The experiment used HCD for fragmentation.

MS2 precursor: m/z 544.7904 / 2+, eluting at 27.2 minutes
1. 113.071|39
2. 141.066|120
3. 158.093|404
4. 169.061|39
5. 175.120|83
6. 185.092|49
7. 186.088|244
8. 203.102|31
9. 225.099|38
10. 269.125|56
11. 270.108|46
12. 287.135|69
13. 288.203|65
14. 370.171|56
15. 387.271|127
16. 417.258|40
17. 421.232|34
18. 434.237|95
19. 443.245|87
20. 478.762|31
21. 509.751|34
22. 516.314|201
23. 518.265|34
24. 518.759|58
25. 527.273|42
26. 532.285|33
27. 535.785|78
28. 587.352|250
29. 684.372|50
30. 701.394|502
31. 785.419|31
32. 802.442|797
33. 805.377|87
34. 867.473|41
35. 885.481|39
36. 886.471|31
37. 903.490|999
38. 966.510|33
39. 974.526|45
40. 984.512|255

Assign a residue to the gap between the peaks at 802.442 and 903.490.
A residue mass of 101.048, that of threonine (T), matches the observed gap of 101.048.

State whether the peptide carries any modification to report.
No modification to report.

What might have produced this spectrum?
NATTNAEVLR
How sure: 0.99
Could also be: none found

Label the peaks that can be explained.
{"158.093": "a2", "169.061": "b2-17", "175.120": "y1", "185.092": "internal TT-18", "186.088": "b2", "203.102": "internal TT", "269.125": "b3-18", "270.108": "b3-17", "287.135": "b3", "288.203": "y2", "370.171": "b4-18", "387.271": "y3", "443.245": "y8-18^2", "478.762": "y9-18^2", "516.314": "y4", "535.785": "p-18^2", "587.352": "y5", "684.372": "y6-17", "701.394": "y6", "785.419": "y7-17", "802.442": "y7", "885.481": "y8-18", "886.471": "y8-17", "903.490": "y8", "974.526": "y9"}

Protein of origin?
Charged multivesicular body protein 4a (CHMP4A, Q9BY43), residues 95 to 104.